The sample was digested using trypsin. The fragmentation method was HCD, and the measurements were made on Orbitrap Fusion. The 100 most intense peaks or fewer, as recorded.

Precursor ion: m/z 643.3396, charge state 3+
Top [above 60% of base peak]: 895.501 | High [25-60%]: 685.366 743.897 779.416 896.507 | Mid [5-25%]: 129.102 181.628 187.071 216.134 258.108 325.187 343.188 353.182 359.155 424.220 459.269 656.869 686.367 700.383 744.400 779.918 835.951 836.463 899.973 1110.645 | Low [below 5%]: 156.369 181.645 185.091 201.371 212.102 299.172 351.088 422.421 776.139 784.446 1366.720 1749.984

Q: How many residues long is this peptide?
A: Residue count: 19.

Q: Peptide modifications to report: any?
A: The answer is no.

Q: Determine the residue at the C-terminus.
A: Arginine, i.e. R.

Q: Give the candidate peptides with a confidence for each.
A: EGALASSTTSKPLPEVGQR - 0.99

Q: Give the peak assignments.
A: 187.071 = b2+; 216.134 = internal SK; 258.108 = b3+; 343.188 = y6++; 353.182 = b4-H2O+; 424.220 = b5-H2O+; 459.269 = y4+; 656.869 = y12++; 685.366 = y6+; 686.367 = y6+ M+1; 700.383 = y13++; 743.897 = y14++; 744.400 = y14++ M+1; 779.416 = y15++; 779.918 = y15++ M+1; 835.951 = y16++; 895.501 = y8+; 896.507 = y8+ M+1; 899.973 = y18++; 1110.645 = y10+

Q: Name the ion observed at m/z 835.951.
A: The peak at m/z 835.951 is assigned to y16++, which represents the last 16 residues (LASSTTSKPLPEVGQR), charge 2+.